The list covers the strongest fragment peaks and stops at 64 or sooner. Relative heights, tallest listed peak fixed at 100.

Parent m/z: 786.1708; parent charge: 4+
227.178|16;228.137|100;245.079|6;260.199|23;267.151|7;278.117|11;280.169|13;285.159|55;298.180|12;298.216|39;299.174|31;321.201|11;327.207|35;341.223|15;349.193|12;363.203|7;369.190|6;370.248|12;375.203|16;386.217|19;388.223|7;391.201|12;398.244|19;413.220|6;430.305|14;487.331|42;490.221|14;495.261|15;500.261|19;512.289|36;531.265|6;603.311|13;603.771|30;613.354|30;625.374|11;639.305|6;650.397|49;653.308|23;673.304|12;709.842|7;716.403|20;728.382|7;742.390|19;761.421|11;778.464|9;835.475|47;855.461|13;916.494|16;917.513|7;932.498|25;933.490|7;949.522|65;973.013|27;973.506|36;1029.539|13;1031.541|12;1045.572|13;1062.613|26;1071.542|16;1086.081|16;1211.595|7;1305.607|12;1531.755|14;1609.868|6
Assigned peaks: none made
Match: not identified

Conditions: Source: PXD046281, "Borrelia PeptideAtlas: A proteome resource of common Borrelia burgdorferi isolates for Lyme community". Source organism: Borreliella burgdorferi. Sample conditions: strain: B31; time: stationary phase; method: Q Exactive.